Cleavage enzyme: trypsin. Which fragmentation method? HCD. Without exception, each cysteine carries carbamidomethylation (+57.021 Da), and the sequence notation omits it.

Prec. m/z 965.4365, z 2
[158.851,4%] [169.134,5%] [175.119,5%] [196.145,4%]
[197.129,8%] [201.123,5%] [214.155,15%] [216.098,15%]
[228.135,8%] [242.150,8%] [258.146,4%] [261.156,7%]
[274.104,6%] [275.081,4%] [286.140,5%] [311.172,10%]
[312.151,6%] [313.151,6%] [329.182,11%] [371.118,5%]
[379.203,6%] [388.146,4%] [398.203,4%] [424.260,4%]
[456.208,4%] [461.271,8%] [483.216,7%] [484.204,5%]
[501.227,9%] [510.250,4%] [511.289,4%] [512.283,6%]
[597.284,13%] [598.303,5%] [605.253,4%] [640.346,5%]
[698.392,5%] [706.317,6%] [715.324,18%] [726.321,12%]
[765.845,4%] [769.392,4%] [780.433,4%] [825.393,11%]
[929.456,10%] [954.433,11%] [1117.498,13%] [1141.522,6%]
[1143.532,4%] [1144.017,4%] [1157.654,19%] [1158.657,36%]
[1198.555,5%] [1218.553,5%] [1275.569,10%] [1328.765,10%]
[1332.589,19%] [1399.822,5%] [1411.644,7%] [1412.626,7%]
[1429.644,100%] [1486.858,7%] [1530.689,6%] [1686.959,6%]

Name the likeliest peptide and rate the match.
1. GDLNTPGGTYEVESMGFR (firm, 99%)

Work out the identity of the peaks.
y1 at 175.119, NT internal at 216.098, LN internal at 228.135, a3 at 258.146, b3 at 286.140, LNT-H2O internal at 311.172, NTP internal at 313.151, LNT internal at 329.182, b5-H2O at 483.216, b5-NH3 at 484.204, b5 at 501.227, y4 at 510.250, y5 at 597.284, PGGTYE internal at 605.253, y13-H2O++ at 706.317, y13++ at 715.324, y6 at 726.321, y14++ at 765.845, y7 at 825.393, y8 at 954.433, y9 at 1117.498, y10 at 1218.553, y11 at 1275.569, y12 at 1332.589, y13-H2O at 1411.644, y13-NH3 at 1412.626, y13 at 1429.644, y14 at 1530.689

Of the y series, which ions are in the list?
y1, y4, y5, y6, y7, y8, y9, y10, y11, y12, y13 and y14.